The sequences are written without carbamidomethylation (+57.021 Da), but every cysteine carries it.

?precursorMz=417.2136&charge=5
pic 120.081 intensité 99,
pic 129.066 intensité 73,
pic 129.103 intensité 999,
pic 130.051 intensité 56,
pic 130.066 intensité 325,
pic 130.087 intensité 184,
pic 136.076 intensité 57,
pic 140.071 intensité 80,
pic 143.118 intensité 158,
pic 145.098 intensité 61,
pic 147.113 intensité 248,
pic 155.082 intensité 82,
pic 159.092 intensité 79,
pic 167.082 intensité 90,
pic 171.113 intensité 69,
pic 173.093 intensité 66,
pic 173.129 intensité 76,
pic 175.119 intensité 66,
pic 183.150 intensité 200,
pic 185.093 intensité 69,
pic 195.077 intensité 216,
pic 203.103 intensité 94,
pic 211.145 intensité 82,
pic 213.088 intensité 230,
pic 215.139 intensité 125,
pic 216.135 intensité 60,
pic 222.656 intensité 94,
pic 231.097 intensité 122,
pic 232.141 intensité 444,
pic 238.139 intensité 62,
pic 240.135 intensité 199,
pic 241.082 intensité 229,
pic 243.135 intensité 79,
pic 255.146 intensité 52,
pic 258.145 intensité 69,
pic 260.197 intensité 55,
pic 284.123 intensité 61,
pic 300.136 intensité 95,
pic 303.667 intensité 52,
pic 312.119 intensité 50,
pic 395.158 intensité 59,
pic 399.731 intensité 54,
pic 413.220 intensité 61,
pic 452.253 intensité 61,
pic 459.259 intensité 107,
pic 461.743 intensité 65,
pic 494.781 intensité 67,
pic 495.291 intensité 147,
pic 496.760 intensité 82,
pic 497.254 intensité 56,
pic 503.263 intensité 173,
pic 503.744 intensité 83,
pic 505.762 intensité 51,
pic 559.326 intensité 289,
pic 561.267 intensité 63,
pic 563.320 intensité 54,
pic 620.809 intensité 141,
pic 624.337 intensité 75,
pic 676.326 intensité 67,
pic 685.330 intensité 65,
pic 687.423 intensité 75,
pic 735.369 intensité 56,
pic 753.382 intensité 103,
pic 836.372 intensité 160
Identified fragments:
129.10,y(1)-H2O
130.09,y(1)-NH3
136.08,imm Y
147.11,y(1)
159.09,imm W
216.14,b(2)
303.67,y(5)-H2O++
495.29,y(4)
496.76,y(8)-H2O++
497.25,y(8)-NH3++
503.26,b(4)
505.76,y(8)++
620.81,y(10)++
624.34,y(5)
676.33,y(11)-H2O++
685.33,y(11)++
735.37,y(6)-H2O
753.38,y(6)
Candidates, best first:
1. SKWTPLETQ[+0.9840]EKEEGYKK, 99%
Molecular formula: C93H144N22O32
Calculated mass: 2081.0317 Da
Backbone bonds with an ion: 9 of 16
Protein match: Polypeptide N-acetylgalactosaminyltransferase 6 (GALNT6, Q8NCL4)
Location: 123-139
Observed mass: 2081.032 Da
Residues the ladder does not order: S1-K2, W3-T4, P5-L6, T8-Q9, E10-K11, G14-K16

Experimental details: Sample: Homo sapiens. Peptides were produced with trypsin as the protease. Fragmentation type: HCD.